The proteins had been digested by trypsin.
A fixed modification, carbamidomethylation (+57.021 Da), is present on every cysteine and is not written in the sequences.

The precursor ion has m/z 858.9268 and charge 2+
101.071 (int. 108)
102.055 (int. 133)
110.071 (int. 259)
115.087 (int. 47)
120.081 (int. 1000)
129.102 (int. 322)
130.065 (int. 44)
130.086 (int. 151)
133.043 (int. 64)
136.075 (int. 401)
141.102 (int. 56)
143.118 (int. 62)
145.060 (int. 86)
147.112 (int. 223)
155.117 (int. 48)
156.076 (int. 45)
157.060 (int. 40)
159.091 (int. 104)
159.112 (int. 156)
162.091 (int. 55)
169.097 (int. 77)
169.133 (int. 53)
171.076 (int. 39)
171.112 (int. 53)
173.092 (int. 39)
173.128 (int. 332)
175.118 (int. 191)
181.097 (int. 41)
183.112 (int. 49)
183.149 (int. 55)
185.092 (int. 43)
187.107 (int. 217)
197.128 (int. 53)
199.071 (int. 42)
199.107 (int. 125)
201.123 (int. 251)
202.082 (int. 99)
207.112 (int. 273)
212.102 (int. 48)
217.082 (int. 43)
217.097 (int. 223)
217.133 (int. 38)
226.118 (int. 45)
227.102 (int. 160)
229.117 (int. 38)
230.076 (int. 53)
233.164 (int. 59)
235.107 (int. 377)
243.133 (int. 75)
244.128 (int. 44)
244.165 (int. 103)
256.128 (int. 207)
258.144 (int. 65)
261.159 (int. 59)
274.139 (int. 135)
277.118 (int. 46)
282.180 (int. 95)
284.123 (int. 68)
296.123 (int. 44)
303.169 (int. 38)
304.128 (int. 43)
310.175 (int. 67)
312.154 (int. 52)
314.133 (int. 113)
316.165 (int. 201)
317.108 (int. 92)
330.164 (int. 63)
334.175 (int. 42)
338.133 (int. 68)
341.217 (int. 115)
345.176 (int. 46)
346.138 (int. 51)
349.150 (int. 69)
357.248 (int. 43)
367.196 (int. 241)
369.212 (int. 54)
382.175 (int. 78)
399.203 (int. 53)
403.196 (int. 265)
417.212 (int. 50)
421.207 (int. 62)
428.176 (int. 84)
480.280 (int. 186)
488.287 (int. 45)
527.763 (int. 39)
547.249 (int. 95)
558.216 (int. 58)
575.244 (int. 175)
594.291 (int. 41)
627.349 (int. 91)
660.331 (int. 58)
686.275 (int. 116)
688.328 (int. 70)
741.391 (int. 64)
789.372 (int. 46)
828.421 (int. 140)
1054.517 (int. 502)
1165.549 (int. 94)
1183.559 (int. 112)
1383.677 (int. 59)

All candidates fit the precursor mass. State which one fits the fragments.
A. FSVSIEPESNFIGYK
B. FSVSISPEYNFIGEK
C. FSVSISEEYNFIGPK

A fits best. Matched ions (b and y): 14 for A, 6 for B and 7 for C.

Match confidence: 99%
Peak labels:
120.081,imm(F)
1054.517,y9
136.075,imm(Y)
235.107,b2
173.128,int(SI-28)
129.102,y1-18
207.112,a2
403.196,b4-18
201.123,int(SI)
367.196,y3
217.097,b2-18
147.112,y1
187.107,int(SV)
256.128,int(SVS-18)
316.165,b3-18
480.280,y4
575.244,int(PESNF)
227.102,int(EP)
159.112,int(SV-28)
130.086,y1-17
828.421,y7
274.139,int(SVS)
102.055,imm(E)
199.107,int(EP-28)
314.133,int(PES)
1183.559,y10
202.082,int(SN)
1165.549,y10-18
627.349,y5
428.176,int(PESN)
169.097,int(SV-18)
243.133,int(IE)
688.328,int(PESNFI)
349.150,int(SNF)
310.175,y2
741.391,y6
330.164,int(SIE)
421.207,b4
143.118,int(IG-28)
261.159,int(FI)
1383.677,y12
233.164,int(FI-28)
171.112,int(IG)
312.154,int(SIE-18)
183.112,int(SI-18)
296.123,int(PES-18)
217.082,int(ES)
334.175,b3
199.071,int(ES-18)
527.763,y9(2+)